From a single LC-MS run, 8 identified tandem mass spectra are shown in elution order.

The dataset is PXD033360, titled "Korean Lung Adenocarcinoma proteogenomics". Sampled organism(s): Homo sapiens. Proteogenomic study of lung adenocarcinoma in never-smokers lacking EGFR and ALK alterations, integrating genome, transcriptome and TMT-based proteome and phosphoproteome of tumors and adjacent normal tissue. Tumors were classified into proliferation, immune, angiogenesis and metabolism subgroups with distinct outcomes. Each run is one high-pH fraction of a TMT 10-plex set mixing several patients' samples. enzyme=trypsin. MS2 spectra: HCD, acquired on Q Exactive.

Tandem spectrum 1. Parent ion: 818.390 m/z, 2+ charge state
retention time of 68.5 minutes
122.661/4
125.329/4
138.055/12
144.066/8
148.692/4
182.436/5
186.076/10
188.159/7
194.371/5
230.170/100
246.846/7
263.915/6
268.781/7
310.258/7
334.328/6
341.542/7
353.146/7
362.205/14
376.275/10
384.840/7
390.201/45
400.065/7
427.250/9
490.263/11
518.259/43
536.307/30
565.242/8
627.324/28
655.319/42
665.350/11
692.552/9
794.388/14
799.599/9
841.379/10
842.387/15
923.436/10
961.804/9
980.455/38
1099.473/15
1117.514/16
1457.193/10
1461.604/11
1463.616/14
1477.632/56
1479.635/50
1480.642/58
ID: [+229.1629]-C[+57.0215]QHGEEEC[+57.0215]K[+229.1629] selected as M+1 (confidence 99%)
Interpreted peaks: 230.17 is whole tag; 362.21 is a1; 376.28 is y1; 390.20 is b1; 490.26 is a2; 518.26 is b2; 536.31 is y2; 627.32 is a3; 655.32 is b3; 665.35 is y3; 794.39 is y4; 841.38 is b5; 842.39 is b5 13C; 923.44 is y5; 980.46 is y6; 1099.47 is b7; 1117.51 is y7

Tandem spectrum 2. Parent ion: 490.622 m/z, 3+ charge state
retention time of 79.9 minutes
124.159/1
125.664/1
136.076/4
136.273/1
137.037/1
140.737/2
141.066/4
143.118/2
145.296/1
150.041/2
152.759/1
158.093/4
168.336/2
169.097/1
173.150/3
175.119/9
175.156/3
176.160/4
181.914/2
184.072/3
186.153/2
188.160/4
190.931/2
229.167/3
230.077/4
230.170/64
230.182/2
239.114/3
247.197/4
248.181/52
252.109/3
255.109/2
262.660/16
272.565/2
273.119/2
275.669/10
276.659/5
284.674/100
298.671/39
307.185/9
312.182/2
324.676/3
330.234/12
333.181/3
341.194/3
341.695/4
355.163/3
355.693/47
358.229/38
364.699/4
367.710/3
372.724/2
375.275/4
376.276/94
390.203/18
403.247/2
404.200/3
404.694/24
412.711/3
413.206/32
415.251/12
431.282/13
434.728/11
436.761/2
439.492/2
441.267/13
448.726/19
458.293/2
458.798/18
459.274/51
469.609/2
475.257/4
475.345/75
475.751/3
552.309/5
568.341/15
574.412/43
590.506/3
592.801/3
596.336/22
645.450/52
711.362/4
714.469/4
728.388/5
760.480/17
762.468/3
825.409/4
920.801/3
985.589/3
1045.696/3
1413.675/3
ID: [+229.1629]-QTHNN[+0.9840]AVVK[+229.1629] (confidence 95%); or [+229.1629]-QTHN[+0.9840]NAVVK[+229.1629] (confidence 5%)
Localization is not certain.
Interpreted peaks under the best match: 230.08 is int. NN[+0.9840]; 230.17 is whole tag; 239.11 is int. TH; 252.11 is int. HN; 298.67 is b3^2; 330.23 is a1; 355.69 is b4^2; 358.23 is b1; 376.28 is y1; 404.20 is b5-18^2; 404.69 is b5-17^2; 413.21 is b5^2; 431.28 is a2; 441.27 is b2-18; 448.73 is b6^2; 459.27 is b2; 475.35 is y2; 568.34 is a3; 574.41 is y3; 596.34 is b3; 645.45 is y4; 760.48 is y5; 825.41 is b5

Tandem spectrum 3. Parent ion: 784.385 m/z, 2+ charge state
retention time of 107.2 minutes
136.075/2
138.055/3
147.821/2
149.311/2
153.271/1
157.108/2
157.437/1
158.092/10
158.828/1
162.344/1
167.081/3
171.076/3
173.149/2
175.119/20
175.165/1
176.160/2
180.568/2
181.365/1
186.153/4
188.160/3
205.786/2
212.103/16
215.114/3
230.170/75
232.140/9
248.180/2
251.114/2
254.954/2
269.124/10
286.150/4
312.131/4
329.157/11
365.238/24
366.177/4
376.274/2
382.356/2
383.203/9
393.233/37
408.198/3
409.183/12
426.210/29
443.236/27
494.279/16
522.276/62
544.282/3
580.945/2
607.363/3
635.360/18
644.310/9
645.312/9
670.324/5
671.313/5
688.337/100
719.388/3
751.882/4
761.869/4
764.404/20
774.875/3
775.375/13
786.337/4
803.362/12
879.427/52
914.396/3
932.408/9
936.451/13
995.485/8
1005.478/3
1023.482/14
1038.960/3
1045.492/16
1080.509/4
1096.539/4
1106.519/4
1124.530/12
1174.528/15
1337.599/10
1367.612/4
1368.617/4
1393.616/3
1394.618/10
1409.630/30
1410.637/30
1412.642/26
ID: [+229.1629]-YEIEDGSTPNGR selected as M+1 (confidence 99%)
Interpreted peaks: 136.08 is imm(Y); 157.11 is y1-18; 158.09 is y1-17; 175.12 is y1; 212.10 is int. PN; 215.11 is y2-17; 230.17 is whole tag; 232.14 is y2; 269.12 is int. PNG; 329.16 is y3-17; 365.24 is a1; 393.23 is b1; 426.21 is y4-17; 443.24 is y4; 494.28 is a2; 522.28 is b2; 544.28 is y5; 607.36 is a3; 635.36 is b3; 670.32 is y7-18; 671.31 is y7-17; 688.34 is y7; 764.40 is b4; 774.88 is prec-18^2; 775.38 is prec-17^2; 786.34 is y8-17; 803.36 is y8; 879.43 is b5; 914.40 is y9-18; 932.41 is y9; 936.45 is b6; 995.49 is a7; 1005.48 is b7-18; 1023.48 is b7; 1045.49 is y10; 1096.54 is a8; 1106.52 is b8-18; 1124.53 is b8; 1174.53 is y11

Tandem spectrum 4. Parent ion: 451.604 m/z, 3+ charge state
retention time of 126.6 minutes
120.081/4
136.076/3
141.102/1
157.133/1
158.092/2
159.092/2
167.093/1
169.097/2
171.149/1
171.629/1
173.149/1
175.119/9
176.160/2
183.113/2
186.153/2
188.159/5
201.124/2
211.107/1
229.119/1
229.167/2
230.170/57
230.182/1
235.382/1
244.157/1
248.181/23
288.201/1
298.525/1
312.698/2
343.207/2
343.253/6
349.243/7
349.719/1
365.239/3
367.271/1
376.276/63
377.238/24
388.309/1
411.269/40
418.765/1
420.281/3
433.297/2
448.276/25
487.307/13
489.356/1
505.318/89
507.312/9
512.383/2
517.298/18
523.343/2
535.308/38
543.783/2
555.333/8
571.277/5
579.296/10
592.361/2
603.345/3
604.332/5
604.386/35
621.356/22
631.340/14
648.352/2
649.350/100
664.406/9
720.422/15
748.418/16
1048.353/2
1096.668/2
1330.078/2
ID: [+229.1629]-FASNVVEK[+229.1629] selected as M+1 (confidence 99%)
Interpreted peaks: 120.08 is imm(F); 201.12 is int. VE-28; 211.11 is int. VE-18; 229.12 is int. VE; 230.17 is whole tag; 244.16 is y2-18^2; 349.24 is a1; 376.28 is y1; 377.24 is b1; 420.28 is a2; 448.28 is b2; 487.31 is y2-18; 505.32 is y2; 507.31 is a3; 517.30 is b3-18; 535.31 is b3; 604.39 is y3; 621.36 is a4; 631.34 is b4-18; 649.35 is b4; 720.42 is a5; 748.42 is b5

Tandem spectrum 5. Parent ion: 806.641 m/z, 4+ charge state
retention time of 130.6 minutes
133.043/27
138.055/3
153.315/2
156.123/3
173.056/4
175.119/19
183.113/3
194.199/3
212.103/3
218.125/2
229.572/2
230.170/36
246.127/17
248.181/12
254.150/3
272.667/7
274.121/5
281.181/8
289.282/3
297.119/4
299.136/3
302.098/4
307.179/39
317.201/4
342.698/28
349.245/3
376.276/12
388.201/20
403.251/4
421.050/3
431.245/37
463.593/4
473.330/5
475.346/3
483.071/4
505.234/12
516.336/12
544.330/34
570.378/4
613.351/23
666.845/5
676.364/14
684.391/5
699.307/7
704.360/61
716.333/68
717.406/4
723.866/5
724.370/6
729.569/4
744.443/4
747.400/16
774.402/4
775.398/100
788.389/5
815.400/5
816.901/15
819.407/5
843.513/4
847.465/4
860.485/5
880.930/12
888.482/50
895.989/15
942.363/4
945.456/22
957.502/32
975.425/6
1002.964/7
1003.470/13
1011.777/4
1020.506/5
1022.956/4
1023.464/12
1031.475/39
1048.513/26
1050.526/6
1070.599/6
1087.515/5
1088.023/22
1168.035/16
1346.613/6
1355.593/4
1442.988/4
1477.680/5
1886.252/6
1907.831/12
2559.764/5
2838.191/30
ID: [+229.1629]-SNLC[+57.0215]ALC[+57.0215]IGDEQGENK[+229.1629]C[+57.0215]VPNSNER selected as M+1 (confidence 99%)
Interpreted peaks: 133.04 is imm(C(cam)); 173.06 is int. GD; 175.12 is y1; 212.10 is int. PN; 230.17 is whole tag; 246.13 is int. LC[+57.0215]-28; 274.12 is int. LC[+57.0215]; 299.14 is int. PNS; 302.10 is int. GDE; 317.20 is b1; 403.25 is a2; 431.25 is b2; 505.23 is y4; 516.34 is a3; 544.33 is b3; 666.85 is y9^2; 676.36 is a4; 699.31 is y6-17; 704.36 is b4; 716.33 is y6; 723.87 is y10^2; 724.37 is y10^2 13C; 747.40 is a5; 775.40 is b5; 788.39 is y11^2; 815.40 is y7; 816.90 is y12^2; 860.49 is a6; 880.93 is y13^2; 888.48 is b6; 945.46 is y14^2; 975.43 is y8; 1002.96 is y15^2; 1003.47 is y15^2 13C; 1022.96 is y16-17^2; 1023.46 is y16-17^2 13C; 1031.48 is y16^2; 1048.51 is b7; 1088.02 is y17^2; 1168.04 is y18^2

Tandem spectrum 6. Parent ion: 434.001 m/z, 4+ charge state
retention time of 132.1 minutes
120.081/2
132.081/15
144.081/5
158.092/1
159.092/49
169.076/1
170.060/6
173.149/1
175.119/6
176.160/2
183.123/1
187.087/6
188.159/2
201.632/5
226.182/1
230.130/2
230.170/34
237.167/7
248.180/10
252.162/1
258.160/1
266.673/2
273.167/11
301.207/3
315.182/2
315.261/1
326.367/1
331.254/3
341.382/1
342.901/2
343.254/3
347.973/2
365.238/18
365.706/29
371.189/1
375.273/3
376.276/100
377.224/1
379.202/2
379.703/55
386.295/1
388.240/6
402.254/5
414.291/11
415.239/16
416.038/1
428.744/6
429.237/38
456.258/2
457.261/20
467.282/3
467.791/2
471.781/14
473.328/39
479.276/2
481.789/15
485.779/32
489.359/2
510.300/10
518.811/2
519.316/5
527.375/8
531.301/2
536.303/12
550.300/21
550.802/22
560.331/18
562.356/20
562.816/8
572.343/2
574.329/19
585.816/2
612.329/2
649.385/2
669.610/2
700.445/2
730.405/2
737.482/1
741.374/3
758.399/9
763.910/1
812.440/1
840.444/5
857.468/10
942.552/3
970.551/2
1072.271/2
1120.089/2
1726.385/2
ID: [+229.1629]-RENEVLEAWK[+229.1629] selected as M+1 (confidence 99%)
Interpreted peaks: 159.09 is imm(W); 230.17 is whole tag; 258.16 is b2^2; 273.17 is y2-17^2; 315.18 is b3^2; 371.19 is b4-17^2; 376.28 is y1; 379.70 is b4^2; 429.24 is b5^2; 485.78 is b6^2; 550.30 is b7^2; 550.80 is b7^2 13C; 562.36 is y2; 585.82 is b8^2; 612.33 is b3-17; 730.41 is a4; 741.37 is b4-17; 758.40 is b4; 840.44 is b5-17; 857.47 is b5; 942.55 is a6; 970.55 is b6

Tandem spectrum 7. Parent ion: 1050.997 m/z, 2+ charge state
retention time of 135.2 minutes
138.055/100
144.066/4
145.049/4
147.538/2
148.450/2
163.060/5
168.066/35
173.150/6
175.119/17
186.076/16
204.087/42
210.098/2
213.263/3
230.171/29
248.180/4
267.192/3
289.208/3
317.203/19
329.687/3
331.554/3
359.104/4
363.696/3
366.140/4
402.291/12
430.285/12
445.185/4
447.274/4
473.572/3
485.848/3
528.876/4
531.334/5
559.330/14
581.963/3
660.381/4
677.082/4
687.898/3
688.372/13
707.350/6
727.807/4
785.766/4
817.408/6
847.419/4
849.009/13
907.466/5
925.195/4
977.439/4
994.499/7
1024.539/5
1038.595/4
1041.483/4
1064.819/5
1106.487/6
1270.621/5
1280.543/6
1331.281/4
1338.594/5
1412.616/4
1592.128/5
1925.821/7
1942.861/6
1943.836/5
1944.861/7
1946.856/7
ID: [+229.1629]-SLEEEC[+57.0215]ESSLC[+57.0215]TSALR selected as M+1 (confidence 99%)
Interpreted peaks: 175.12 is y1; 230.17 is whole tag; 289.21 is a1; 317.20 is b1; 402.29 is a2; 430.29 is b2; 531.33 is a3; 559.33 is b3; 660.38 is a4; 688.37 is b4; 707.35 is y6; 817.41 is b5; 907.47 is y8; 977.44 is b6; 994.50 is y9; 1041.48 is prec-18^2; 1106.49 is b7; 1280.54 is b9; 1412.62 is y12

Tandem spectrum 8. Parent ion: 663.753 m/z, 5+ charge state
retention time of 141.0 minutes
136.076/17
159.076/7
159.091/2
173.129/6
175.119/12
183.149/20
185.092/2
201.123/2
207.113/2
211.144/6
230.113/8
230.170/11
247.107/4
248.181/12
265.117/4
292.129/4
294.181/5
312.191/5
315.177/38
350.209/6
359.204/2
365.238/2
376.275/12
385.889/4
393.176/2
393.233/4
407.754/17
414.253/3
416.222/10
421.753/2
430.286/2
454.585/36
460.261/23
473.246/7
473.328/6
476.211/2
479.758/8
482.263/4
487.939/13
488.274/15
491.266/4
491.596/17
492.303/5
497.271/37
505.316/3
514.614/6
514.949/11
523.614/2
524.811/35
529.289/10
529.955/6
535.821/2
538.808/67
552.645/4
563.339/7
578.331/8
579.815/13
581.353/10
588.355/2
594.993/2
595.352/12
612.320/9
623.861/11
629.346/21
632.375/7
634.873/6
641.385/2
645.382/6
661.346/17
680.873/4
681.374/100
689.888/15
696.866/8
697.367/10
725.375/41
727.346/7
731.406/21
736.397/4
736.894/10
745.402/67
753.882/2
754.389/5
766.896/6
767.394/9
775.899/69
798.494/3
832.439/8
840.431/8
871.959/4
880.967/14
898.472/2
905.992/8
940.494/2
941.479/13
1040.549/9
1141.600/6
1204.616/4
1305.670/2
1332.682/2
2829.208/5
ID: [+229.1629]-YVAVM[+15.9949]PPHIGDQPLTGAYTVTLDGRGPSR selected as M+1 (confidence 85%); or [+229.1629]-YVAVMP[+15.9949]PHIGDQPLTGAYTVTLDGRGPSR selected as M+1 (confidence 10%)
Localization is not certain.
Interpreted peaks under the best match: 136.08 is imm(Y); 175.12 is y1; 230.11 is int. TGA; 230.17 is whole tag; 292.13 is int. GAY; 294.18 is int. PLT-18; 312.19 is int. PLT; 315.18 is y6^2; 359.20 is y3; 365.24 is a1; 393.18 is int. TGAY; 393.23 is b1; 416.22 is y4; 479.76 is y9^2; 492.30 is b2; 529.29 is y10^2; 563.34 is b3; 579.82 is y11^2; 612.32 is y6-17; 629.35 is y6; 661.35 is y12^2; 696.87 is y13^2; 697.37 is y13^2 13C; 725.38 is y14^2; 727.35 is y7-17; 766.90 is y15-18^2; 767.39 is y15-18^2 13C; 775.90 is y15^2; 832.44 is y16^2; 840.43 is y8-17; 871.96 is y17-18^2; 880.97 is y17^2; 940.49 is y9-18; 941.48 is y27^3; 1040.55 is y10-17; 1141.60 is y11-17; 1204.62 is y23^2